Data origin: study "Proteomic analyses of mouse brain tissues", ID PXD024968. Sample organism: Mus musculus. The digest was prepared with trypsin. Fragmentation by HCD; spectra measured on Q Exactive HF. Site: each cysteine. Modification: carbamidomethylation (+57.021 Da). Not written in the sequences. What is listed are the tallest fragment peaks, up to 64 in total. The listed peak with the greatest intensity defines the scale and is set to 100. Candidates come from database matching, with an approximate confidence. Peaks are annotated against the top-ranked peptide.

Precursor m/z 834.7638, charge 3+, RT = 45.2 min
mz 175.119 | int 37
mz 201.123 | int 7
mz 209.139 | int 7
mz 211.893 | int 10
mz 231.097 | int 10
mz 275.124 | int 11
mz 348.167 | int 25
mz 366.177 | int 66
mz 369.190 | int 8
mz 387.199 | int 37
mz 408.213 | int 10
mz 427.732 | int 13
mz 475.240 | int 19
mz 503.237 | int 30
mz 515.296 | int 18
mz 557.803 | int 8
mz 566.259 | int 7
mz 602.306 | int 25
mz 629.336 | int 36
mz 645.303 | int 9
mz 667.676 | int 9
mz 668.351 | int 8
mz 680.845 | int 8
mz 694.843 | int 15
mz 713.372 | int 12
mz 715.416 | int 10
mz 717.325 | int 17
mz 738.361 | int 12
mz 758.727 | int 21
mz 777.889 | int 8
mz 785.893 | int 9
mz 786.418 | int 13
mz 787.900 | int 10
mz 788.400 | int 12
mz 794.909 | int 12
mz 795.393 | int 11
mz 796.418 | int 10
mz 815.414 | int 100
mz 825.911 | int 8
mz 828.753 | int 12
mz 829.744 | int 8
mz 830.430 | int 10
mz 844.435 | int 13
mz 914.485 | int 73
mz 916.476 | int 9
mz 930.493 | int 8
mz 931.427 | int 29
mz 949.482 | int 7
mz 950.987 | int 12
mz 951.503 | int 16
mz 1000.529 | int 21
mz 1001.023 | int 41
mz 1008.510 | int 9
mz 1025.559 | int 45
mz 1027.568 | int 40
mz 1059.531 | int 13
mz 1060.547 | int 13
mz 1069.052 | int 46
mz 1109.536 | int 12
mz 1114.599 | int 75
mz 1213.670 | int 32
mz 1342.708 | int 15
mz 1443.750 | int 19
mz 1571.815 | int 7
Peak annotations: 175.119 (y1), 387.199 (y3), 515.296 (y4), 629.336 (y5), 815.414 (y6), 408.213 (y6^2+), 914.485 (y7), 1027.568 (y8), 1114.599 (y9), 557.803 (y9^2+), 1213.670 (y10), 1342.708 (y11), 1443.750 (y12), 950.987 (y16^2+), 1000.529 (y17^2+), 1069.052 (y18^2+), 758.727 (y19^3+), 796.418 (y20^3+), 366.177 (b3), 503.237 (b4), 602.306 (b5), 717.325 (b6), 931.427 (b8), 1059.531 (b9), 645.303 (b11^2+), 694.843 (b12^2+), 738.361 (b13^2+), 794.909 (b14^2+), 844.435 (b15^2+), 369.190 (y3-H2O), 713.372 (y12-H2O^2+), 1060.547 (y18-NH3^2+), 348.167 (b3-H2O), 785.893 (b14-H2O^2+), 201.123 (a2), 475.240 (a4), 828.753 (precursor-H2O^3+), 231.097 (TE internal), 275.124 (HH internal), 1001.023 (y17^2+ isotope)
Best candidate: DLHHVDVDKTEVSLVWNKPDR
Posterior probability: 0.99
Mods: none | Formula: C110H172N32O35 | Calculated monoisotopic mass: 2501.2663 Da | Intensity explained: 79% | Bond coverage: 18 of 20 | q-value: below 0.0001 | Protein match: Titin (Ttn, A2ASS6) | Organism: Mus musculus